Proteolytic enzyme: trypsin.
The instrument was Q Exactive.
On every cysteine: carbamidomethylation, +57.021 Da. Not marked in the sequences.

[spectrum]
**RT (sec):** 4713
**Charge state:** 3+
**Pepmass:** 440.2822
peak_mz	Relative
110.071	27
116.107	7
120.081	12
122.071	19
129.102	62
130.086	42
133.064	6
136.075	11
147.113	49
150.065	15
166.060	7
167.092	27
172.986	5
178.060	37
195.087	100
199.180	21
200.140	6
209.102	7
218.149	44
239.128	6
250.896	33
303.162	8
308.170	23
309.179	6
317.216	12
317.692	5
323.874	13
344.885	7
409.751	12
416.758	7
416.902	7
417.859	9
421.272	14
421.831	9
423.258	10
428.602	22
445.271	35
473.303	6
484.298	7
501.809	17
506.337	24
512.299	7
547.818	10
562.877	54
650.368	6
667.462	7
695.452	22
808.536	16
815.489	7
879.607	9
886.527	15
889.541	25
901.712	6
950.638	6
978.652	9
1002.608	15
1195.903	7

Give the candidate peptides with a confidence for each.
  GHLLGRLAAIVAK | 99%

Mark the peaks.
  110.071 H immonium
  129.102 y1-H2O
  130.086 y1-NH3
  147.113 y1
  167.092 a2
  195.087 b2
  200.140 y2-H2O
  218.149 y2
  308.170 b3
  309.179 b6-NH3++
  317.216 y3
  317.692 b6++
  409.751 b8++
  421.272 y12+++
  445.271 b9++
  501.809 b10++
  506.337 y10++
  562.877 y11++
  889.541 b9
  1002.608 b10